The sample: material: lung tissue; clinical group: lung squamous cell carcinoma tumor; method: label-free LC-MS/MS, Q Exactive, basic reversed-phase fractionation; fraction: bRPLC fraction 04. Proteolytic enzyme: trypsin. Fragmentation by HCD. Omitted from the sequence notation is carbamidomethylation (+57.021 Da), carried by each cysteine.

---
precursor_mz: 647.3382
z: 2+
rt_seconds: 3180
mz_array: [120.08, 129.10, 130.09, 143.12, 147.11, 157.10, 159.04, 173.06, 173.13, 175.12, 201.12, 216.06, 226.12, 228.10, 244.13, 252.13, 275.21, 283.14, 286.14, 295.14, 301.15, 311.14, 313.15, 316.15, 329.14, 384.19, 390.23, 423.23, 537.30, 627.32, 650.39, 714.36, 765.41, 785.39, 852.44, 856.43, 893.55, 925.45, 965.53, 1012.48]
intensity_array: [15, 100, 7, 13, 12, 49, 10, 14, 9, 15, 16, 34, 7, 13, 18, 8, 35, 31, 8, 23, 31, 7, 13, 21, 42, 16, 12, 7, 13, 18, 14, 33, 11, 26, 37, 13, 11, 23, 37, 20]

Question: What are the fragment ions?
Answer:
147.11	y1 +K
275.21	y2 +K
390.23	y3 +D
537.30	y4 +F
650.39	y5 +I
852.44	y7 +SD
965.53	y8 +I
159.04	b1 +[+43.0058]-D
216.06	b2 +G
329.14	b3 +I
129.10	y1-H2O
130.09	y1-NH3
311.14	b3-H2O
301.15	a3
316.15	int(ISD)
120.08	immonium F

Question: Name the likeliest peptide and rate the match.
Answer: [+43.0058]-DGIISDIFDKK, probability 0.99